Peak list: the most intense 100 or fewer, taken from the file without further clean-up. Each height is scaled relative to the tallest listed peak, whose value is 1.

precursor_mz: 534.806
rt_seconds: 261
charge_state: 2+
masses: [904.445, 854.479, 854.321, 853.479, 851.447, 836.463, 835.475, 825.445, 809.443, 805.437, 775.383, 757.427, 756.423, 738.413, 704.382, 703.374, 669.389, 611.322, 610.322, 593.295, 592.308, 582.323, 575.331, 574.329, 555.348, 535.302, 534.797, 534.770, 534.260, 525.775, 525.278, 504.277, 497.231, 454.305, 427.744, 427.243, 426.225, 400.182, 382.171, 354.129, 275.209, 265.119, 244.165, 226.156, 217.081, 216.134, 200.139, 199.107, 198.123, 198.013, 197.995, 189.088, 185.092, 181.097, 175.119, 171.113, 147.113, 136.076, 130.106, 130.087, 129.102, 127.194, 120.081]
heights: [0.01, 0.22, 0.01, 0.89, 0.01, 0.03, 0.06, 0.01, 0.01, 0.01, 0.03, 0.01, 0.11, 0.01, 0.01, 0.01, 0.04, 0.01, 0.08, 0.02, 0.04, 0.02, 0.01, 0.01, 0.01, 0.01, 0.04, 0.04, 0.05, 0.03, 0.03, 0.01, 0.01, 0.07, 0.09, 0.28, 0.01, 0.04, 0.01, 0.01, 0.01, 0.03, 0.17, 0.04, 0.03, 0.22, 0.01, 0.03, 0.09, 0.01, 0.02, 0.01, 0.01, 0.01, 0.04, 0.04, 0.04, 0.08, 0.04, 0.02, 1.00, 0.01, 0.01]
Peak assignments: 147.11: y1 +K; 244.17: y2 +P; 454.31: y4 +PL; 555.35: y5 +T; 669.39: y6 +N; 756.42: y7 +S; 853.48: y8 +P; 427.24: y8++; 216.13: b2 +SK; 825.45: b8; 129.10: y1-H2O; 130.09: y1-NH3; 226.16: y2-H2O; 738.41: y7-H2O; 835.48: y8-H2O; 198.12: b2-H2O; 199.11: b2-NH3; 497.23: b5-NH3; 185.09: internal-PS; 400.18: internal-PSNT; 610.32: internal-PSNTPL; 130.11: y1-H2O 13C; 427.74: y8++ 13C; 611.32: internal-PSNTPL 13C; 757.43: y7 13C; 854.48: y8 13C
Plausible peptides:
#1 SKPSNTPLPK - 99%
Modified residues: none
Elemental formula: C47H81N13O15
Calculated monoisotopic mass: 1067.5975 Da
Explained intensity: 82%
Bond coverage: 7 of 9
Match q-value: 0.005
Protein: PDZ and LIM domain protein 5 (PDLIM5, A0A2B4RTQ4)
Organism: Stylophora pistillata
Measured neutral mass: 1067.597 Da
Order not fixed by the main ion series: S1-K2, P7-L8

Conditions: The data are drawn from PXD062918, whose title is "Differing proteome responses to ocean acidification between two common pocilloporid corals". The sample was sourced from Stylophora pistillata. Sample conditions: material: whole body tissue; treatment: seawater pCO2 ~480 ppm (control); time: 62 days; medium: seawater at 28 C; method: Q Exactive HF, label-free. The peptides result from digestion with trypsin. Fragmentation type: HCD.